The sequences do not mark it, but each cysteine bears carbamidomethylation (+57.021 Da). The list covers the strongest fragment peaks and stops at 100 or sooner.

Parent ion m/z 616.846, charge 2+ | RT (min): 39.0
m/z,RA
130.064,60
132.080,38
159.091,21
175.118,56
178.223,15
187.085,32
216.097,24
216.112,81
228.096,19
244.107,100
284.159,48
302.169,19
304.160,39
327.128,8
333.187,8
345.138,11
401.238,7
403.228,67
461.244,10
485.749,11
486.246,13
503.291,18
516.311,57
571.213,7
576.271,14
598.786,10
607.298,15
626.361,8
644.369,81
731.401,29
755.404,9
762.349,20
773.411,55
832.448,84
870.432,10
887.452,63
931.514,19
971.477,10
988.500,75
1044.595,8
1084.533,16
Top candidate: STLVTLDVAGTR
Posterior probability: 99%
PTMs: none; Elemental formula: C52H93N15O19; Cleavages seen: 7 of 11; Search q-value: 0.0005; Precursor neutral mass: 1231.677 Da
What each peak is: 832.448 -> y8; 175.118 -> y1; 284.159 -> b3-H2O; 731.401 -> y7; 931.514 -> y9; 302.169 -> b3; 503.291 -> y5; 333.187 -> y3; 1044.595 -> y10; 401.238 -> b4

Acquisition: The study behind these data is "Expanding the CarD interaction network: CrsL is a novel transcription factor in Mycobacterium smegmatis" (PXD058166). The sample is from Mycolicibacterium smegmatis. Sample details: material: cells; genotype: CarD-FLAG; treatment: anhydrotetracycline induction; dose: 1 ng/mL anhydrotetracycline; time: stationary phase (24 h); medium: Middlebrook 7H9 with 0.2% glycerol and 0.05% Tween 80; extract: anti-FLAG immunoprecipitation eluate. Proteolytic enzyme: trypsin. The mass spectrometer used was Orbitrap Fusion Lumos, with HCD as the fragmentation method.